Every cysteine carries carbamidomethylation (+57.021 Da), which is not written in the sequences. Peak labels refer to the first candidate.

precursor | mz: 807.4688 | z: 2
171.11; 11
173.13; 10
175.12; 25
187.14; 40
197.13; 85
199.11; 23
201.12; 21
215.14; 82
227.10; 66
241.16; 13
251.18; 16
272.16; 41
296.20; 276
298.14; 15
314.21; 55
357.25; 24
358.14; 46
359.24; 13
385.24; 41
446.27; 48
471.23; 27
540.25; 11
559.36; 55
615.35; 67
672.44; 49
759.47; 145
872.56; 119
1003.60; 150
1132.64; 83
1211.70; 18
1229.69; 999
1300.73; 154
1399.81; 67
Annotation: 175.12 y1+, 359.24 y3+, 446.27 y4+, 559.36 y5+, 672.44 y6+, 759.47 y7+, 872.56 y8+, 1003.60 y9+, 1132.64 y10+, 1229.69 y11+, 615.35 y11++, 1300.73 y12+, 1399.81 y13+, 215.14 b2+, 314.21 b3+, 385.24 b4+, 197.13 b2-H2O+, 296.20 b3-H2O+, 187.14 a2+, 357.25 a4+, 171.11 int. VA, 173.13 int. TV-CO, 199.11 int. PE-CO, 201.12 int. TV, 227.10 int. PE, 272.16 int. TVA, 298.14 int. APE, 358.14 int. PEM, 471.23 int. PEML
Possible identities:
  LTVAPEMLSLLSALR (very strong)
PTMs: none
Calculated mass: 1612.9222 Da
Error: +0.5 ppm
Matched intensity: 98%
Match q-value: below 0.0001
Organism: Sordaria macrospora
Precursor neutral mass: 1612.923 Da
Residues whose order the peaks leave open: L1-T2, A13-L14

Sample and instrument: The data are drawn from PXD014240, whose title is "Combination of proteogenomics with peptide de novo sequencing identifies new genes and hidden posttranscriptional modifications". The sample was sourced from Sordaria macrospora. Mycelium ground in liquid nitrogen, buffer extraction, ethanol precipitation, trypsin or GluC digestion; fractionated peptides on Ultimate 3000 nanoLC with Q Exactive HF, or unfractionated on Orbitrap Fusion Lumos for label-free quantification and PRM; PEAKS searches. Recorded for this sample: strain: R19027 (wild type); genotype: wild type; genome: PRJNA391581; material: mycelium; time: 7 days; medium: BMM liquid medium; method: trypsin digestion, pH 8. The sample was digested using trypsin.